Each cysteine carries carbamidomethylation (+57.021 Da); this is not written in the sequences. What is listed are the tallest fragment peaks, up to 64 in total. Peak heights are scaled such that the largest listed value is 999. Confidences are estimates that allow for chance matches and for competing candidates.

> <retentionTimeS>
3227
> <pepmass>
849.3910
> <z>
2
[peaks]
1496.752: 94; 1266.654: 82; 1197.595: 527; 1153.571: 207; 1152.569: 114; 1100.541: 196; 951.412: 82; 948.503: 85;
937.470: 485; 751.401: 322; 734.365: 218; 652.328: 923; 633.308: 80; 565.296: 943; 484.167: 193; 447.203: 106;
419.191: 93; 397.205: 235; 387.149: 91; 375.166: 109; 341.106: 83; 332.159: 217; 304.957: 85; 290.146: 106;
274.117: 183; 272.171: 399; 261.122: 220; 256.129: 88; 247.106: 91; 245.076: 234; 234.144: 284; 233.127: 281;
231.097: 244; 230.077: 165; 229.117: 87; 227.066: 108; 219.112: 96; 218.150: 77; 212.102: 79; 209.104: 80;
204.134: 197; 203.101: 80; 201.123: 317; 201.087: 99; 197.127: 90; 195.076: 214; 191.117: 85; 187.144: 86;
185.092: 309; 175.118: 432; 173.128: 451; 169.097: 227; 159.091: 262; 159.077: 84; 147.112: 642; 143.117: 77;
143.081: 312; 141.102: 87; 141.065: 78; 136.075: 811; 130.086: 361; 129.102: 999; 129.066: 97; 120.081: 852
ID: AAEDNPYWVSPAYSK
Est. probability: 0.99
Formula: C78H108N18O25
Monoisotopic mass: 1696.7733 Da
Bond coverage: 11 of 14
Order not shown by the fragments: E3-D4, P11-A12
Annotation: 129.102 y1-H2O, 130.086 y1-NH3, 136.075 imm Y, 141.102 PA-CO internal, 143.081 b2, 147.112 y1, 159.091 imm W, 169.097 PA internal, 185.092 SP internal, 201.087 AE internal, 212.102 NP internal, 227.066 ED-H2O internal, 230.077 DN internal, 233.127 PY-CO internal, 234.144 y2, 245.076 ED internal, 256.129 SPA internal, 261.122 PY internal, 332.159 PAY internal, 375.166 NPY internal, 387.149 b4, 397.205 y3, 419.191 SPAY internal, 447.203 PYW internal, 484.167 b5-NH3, 565.296 y5, 652.328 y6, 734.365 y7-NH3, 751.401 y7, 937.470 y8, 1100.541 y9, 1197.595 y10

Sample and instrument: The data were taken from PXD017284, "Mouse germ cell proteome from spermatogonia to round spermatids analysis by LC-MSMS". Derived from Mus musculus. Recorded for this sample: material: male germ cells; fraction: fraction 1. The protease here was trypsin. Instrument: Q Exactive HF; fragmentation: HCD.